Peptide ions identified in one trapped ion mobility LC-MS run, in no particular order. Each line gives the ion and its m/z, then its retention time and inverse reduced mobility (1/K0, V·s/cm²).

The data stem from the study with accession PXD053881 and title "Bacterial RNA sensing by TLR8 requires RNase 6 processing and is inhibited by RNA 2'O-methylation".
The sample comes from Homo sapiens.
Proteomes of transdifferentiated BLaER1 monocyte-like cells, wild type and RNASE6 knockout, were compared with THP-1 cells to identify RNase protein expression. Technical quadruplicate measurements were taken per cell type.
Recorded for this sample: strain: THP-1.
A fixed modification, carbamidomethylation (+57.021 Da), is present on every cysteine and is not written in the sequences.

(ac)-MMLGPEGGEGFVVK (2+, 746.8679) RT 84.5 min; 1/K0 = 1.043
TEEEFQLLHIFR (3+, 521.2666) RT 78.3 min; 1/K0 = 0.813
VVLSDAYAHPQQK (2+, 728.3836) RT 21.6 min; 1/K0 = 1.065
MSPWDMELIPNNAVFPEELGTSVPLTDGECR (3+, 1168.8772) RT 92.3 min; 1/K0 = 1.122
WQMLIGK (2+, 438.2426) RT 51.8 min; 1/K0 = 0.789
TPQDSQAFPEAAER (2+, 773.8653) RT 26.6 min; 1/K0 = 0.985
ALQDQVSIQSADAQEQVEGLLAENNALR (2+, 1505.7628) RT 84.9 min; 1/K0 = 1.433
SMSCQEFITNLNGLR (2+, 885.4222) RT 71.8 min; 1/K0 = 1.091
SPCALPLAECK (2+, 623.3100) RT 35.7 min; 1/K0 = 0.916
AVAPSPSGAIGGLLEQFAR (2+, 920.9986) RT 88.2 min; 1/K0 = 1.114
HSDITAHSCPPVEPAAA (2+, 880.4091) RT 24.0 min; 1/K0 = 1.057
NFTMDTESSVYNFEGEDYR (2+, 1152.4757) RT 70.5 min; 1/K0 = 1.194
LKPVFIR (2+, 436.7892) RT 26.2 min; 1/K0 = 0.791
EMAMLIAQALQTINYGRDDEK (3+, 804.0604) RT 89.0 min; 1/K0 = 0.926
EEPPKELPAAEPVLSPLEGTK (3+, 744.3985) RT 64.3 min; 1/K0 = 0.916
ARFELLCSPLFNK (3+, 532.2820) RT 73.0 min; 1/K0 = 0.797
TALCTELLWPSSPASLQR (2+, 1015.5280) RT 80.1 min; 1/K0 = 1.167
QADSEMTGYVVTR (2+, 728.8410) RT 34.9 min; 1/K0 = 0.976
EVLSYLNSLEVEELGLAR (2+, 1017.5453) RT 87.8 min; 1/K0 = 1.193
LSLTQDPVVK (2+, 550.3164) RT 40.6 min; 1/K0 = 0.866
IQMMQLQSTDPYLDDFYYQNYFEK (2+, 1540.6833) RT 88.0 min; 1/K0 = 1.432
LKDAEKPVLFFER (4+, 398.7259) RT 47.1 min; 1/K0 = 0.755
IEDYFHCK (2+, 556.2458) RT 23.8 min; 1/K0 = 0.871
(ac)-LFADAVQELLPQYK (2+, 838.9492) RT 93.0 min; 1/K0 = 1.066
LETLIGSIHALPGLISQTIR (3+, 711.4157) RT 87.9 min; 1/K0 = 0.901
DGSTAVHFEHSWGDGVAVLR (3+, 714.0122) RT 63.2 min; 1/K0 = 0.922
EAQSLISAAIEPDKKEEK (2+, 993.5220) RT 36.8 min; 1/K0 = 1.284
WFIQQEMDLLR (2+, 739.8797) RT 85.1 min; 1/K0 = 1.015
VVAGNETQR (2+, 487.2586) RT 9.6 min; 1/K0 = 0.836
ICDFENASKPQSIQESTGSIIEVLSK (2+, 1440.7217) RT 79.4 min; 1/K0 = 1.412
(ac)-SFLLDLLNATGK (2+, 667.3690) RT 94.4 min; 1/K0 = 0.954
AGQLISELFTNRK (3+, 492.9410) RT 64.1 min; 1/K0 = 0.763
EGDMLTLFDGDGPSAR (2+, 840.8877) RT 75.9 min; 1/K0 = 1.035
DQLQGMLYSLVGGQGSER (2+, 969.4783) RT 86.3 min; 1/K0 = 1.137
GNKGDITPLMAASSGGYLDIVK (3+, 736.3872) RT 75.0 min; 1/K0 = 0.893
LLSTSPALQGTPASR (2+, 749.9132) RT 39.3 min; 1/K0 = 1.001
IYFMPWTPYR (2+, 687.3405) RT 81.4 min; 1/K0 = 0.961
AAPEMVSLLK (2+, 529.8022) RT 57.6 min; 1/K0 = 0.845
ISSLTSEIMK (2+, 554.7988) RT 46.0 min; 1/K0 = 0.865
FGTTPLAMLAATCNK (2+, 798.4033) RT 75.4 min; 1/K0 = 1.037
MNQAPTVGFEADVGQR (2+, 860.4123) RT 48.4 min; 1/K0 = 1.060
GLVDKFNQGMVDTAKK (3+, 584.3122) RT 39.4 min; 1/K0 = 0.863
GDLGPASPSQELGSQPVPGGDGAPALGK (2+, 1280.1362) RT 62.9 min; 1/K0 = 1.279
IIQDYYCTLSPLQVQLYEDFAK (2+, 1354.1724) RT 89.5 min; 1/K0 = 1.387
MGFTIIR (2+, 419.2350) RT 52.4 min; 1/K0 = 0.763
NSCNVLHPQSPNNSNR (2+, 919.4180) RT 10.5 min; 1/K0 = 1.094
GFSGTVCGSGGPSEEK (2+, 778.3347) RT 18.9 min; 1/K0 = 0.977
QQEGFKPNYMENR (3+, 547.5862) RT 22.0 min; 1/K0 = 0.807
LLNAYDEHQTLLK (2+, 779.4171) RT 43.5 min; 1/K0 = 1.063
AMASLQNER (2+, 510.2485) RT 11.9 min; 1/K0 = 0.857
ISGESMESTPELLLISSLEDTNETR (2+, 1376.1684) RT 89.6 min; 1/K0 = 1.338
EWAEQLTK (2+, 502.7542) RT 30.7 min; 1/K0 = 0.814
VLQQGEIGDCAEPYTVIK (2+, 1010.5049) RT 59.5 min; 1/K0 = 1.166
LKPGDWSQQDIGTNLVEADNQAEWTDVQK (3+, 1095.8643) RT 73.9 min; 1/K0 = 1.026
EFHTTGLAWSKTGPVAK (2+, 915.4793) RT 39.9 min; 1/K0 = 1.197
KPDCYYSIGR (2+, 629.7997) RT 18.7 min; 1/K0 = 0.925
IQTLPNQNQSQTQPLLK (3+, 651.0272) RT 44.4 min; 1/K0 = 0.860
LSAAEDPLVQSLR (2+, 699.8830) RT 58.4 min; 1/K0 = 0.979
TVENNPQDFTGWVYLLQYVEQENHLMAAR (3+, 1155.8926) RT 94.8 min; 1/K0 = 1.067
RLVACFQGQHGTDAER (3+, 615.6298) RT 15.2 min; 1/K0 = 0.837
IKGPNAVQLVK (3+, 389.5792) RT 25.7 min; 1/K0 = 0.767
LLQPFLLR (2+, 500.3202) RT 71.6 min; 1/K0 = 0.843
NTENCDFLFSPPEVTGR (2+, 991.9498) RT 72.9 min; 1/K0 = 1.125
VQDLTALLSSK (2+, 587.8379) RT 64.5 min; 1/K0 = 0.924
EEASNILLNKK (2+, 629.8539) RT 20.8 min; 1/K0 = 0.942
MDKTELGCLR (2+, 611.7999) RT 22.6 min; 1/K0 = 0.931
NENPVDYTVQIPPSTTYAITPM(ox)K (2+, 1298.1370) RT 72.4 min; 1/K0 = 1.286
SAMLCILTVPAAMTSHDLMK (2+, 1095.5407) RT 84.9 min; 1/K0 = 1.344
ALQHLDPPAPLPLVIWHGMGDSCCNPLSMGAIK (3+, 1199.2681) RT 87.3 min; 1/K0 = 1.131